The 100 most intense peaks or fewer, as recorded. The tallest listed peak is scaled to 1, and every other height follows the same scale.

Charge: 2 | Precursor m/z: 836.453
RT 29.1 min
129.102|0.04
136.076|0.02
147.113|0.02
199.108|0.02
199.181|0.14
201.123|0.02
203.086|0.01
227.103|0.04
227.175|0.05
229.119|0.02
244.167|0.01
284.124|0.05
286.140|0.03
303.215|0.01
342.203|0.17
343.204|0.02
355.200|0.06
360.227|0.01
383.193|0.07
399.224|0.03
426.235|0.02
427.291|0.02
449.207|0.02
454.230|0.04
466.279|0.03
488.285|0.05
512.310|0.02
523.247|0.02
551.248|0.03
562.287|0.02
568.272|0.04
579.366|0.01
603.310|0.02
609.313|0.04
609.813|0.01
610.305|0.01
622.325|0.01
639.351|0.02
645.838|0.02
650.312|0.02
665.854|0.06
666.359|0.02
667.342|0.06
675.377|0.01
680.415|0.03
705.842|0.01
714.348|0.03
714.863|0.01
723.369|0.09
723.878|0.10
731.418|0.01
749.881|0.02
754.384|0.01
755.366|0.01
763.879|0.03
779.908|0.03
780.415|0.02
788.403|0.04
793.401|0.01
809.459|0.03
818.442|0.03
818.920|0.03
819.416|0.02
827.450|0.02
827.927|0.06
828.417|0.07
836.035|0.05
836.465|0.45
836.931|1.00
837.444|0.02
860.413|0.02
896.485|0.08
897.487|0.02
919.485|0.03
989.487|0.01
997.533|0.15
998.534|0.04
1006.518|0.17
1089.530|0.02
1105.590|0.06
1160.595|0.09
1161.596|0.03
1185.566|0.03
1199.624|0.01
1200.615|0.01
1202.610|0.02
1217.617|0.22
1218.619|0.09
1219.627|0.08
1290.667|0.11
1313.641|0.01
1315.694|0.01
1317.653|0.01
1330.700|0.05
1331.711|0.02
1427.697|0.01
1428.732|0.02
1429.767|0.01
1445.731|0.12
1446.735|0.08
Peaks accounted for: 147.113 y1+ +K, 303.215 y2+ +R, 466.279 y3+ +Y, 579.366 y4+ +I, 680.415 y5+ +T, 809.459 y6+ +E, 896.485 y7+ +S, 997.533 y8+ +T, 1160.595 y9+ +Y, 1217.617 y10+ +G, 609.313 y10++, 1330.700 y11+ +L, 665.854 y11++, 1445.731 y12+ +D, 723.369 y12++, 779.908 y13++ +I, 227.175 b2+ +LI, 342.203 b3+ +D, 512.310 b5+ +LG, 675.377 b6+ +Y, 129.102 y1-H2O+, 1199.624 y10-H2O+, 714.863 y12-NH3++, 199.181 a2+, 827.450 precursor-H2O++, 201.123 int(ID-CO), 229.119 int(ID), 286.140 int(DLG), 399.224 int(IDLG), 449.207 int(DLGY), 136.076 immonium Y, 343.204 b3+ 13C, 609.813 y10++ 13C, 666.359 y11++ 13C, 780.415 y13++ 13C, 897.487 y7+ 13C, 998.534 y8+ 13C, 1161.596 y9+ 13C, 1218.619 y10+ 13C, 1219.627 y10+ 13C2, 1331.711 y11+ 13C, 1446.735 y12+ 13C
Interpretation: LIDLGYTSETIYRK
Reliability: 99%
Monoisotopic mass: 1670.8879 Da; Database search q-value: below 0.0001; Taxon: Cellulophaga lytica; Neutral mass: 1670.891 Da; Order not fixed by the main ion series: none

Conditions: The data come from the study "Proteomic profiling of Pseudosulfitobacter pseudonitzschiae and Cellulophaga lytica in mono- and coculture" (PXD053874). The study covers Cellulophaga lytica and Pseudosulfitobacter pseudonitzschiae. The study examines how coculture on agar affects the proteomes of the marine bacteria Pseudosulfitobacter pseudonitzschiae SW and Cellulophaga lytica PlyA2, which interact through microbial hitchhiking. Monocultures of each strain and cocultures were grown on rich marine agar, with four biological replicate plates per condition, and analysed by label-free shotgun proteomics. Sample conditions: material: cells from agar colonies; medium: RMAR agar (1.2% agar). Cleaved with trypsin. MS instrument: Orbitrap Exploris 480 | fragmentation: HCD.